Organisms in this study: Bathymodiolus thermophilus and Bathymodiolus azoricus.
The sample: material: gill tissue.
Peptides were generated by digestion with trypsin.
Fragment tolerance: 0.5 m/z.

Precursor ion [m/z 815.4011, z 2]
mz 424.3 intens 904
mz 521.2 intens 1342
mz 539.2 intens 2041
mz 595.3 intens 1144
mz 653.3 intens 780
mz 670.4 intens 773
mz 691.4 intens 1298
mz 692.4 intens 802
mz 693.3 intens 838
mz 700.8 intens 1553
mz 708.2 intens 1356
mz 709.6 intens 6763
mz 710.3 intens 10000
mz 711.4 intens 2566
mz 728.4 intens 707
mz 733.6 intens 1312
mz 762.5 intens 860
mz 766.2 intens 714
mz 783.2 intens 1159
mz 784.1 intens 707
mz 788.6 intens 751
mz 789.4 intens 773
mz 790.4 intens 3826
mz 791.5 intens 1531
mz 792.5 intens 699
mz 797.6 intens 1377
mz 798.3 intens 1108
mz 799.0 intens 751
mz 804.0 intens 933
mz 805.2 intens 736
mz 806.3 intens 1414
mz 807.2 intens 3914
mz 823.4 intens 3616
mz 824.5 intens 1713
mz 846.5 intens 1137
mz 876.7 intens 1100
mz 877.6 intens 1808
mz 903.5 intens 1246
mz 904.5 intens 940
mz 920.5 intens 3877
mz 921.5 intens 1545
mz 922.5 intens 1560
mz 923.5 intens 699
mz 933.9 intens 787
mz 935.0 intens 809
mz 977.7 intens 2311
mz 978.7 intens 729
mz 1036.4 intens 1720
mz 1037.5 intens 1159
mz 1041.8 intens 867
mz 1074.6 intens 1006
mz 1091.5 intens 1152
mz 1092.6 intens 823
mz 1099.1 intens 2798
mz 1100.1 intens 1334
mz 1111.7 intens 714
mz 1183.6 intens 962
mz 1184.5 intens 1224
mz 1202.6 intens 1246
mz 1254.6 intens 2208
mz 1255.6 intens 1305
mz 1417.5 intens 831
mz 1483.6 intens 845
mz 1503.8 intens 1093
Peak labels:
424.3	y3
539.2	y4
653.3	y5
710.3	y6
823.4	y7
922.5	y8
1036.4	y9
1183.6	y10
1254.6	y11
1417.5	y12
709.6	y12^2
708.2	b6
920.5	b8
1091.5	b10
1483.6	b13
521.2	y4-18
693.3	y6-17
691.4	b6-17
789.4	b7-18
790.4	b7-17
903.5	b8-17
1074.6	b10-17
711.4	y6+i
791.5	b7-17+i
824.5	y7+i
921.5	b8+i
923.5	y8+i
1037.5	y9+i
1092.6	b10+i
1255.6	y11+i
Peptide: VLYAM[Oxidation]NVLGNDYNK (near certain)
Chemical formula: C72H112N18O23S | Monoisotopic mass: 1628.7868 Da | Explained intensity: 60% | Backbone bonds with an ion: 11 of 13 | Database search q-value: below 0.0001